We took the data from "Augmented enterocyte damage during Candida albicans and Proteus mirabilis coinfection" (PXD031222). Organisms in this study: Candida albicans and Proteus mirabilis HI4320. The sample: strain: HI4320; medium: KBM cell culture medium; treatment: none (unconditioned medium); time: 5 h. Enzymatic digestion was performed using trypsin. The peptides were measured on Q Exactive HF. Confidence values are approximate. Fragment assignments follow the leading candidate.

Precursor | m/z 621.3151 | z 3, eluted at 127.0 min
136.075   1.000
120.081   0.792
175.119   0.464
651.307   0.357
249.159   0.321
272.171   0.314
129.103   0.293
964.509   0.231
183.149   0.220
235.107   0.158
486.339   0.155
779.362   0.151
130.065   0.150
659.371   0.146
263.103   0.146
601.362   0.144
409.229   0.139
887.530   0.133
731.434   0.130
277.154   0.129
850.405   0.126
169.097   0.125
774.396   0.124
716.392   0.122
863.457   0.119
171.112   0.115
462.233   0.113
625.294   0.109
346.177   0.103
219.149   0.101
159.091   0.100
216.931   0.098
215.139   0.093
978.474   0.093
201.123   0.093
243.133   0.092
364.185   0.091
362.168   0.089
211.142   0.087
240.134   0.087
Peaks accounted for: {"y1 +R": 175.119, "y4 +VVI": 486.339, "y5 +D": 601.362, "y6 +D": 716.392, "y7 +F": 863.457, "y8 +D": 978.474, "b2-18": 240.134, "b14-17(2+)": 779.362, "imm(F)": 120.081}
Rank 1: EKDGNINIDFDDVVIR
How sure: fairly high, 90%
Modified residues: none
Formula: C80H128N22O29
Mass error: +0.9 ppm
Intensity explained: 28%
Bond coverage: 6 of 15
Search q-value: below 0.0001
Source protein: NAD(P) transhydrogenase subunit alpha (pntA, B4ETT0)
Species: Proteus mirabilis